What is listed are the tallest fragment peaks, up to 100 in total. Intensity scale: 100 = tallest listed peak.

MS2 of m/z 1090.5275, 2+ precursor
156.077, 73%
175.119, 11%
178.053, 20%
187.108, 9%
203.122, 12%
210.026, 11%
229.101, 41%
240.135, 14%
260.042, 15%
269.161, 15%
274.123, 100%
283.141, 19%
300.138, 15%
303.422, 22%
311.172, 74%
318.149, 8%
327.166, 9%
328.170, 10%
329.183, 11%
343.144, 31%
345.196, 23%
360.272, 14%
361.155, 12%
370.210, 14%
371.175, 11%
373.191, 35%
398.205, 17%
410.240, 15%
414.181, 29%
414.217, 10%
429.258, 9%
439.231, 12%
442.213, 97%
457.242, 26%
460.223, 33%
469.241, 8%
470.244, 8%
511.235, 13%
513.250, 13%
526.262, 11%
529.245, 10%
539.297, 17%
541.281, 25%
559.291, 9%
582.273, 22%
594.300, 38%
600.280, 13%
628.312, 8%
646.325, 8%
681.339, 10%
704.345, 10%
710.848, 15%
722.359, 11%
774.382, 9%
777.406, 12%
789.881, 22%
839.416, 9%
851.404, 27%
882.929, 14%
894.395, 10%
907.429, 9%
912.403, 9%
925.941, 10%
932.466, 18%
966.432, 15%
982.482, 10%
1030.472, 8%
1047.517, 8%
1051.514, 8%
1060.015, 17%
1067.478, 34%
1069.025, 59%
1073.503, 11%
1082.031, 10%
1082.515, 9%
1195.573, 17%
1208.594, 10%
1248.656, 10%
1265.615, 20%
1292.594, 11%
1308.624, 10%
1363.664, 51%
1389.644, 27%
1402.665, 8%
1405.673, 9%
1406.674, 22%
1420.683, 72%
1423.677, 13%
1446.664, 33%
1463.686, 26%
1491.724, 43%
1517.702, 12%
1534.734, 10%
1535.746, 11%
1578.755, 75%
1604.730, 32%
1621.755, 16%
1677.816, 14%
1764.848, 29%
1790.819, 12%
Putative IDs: unidentified
Precursor neutral mass: 2179.040 Da

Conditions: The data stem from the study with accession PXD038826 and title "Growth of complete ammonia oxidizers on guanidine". Organism: Candidatus Nitrospira inopinata. Protease used: trypsin. Fragmentation by HCD; spectra measured on Q Exactive HF.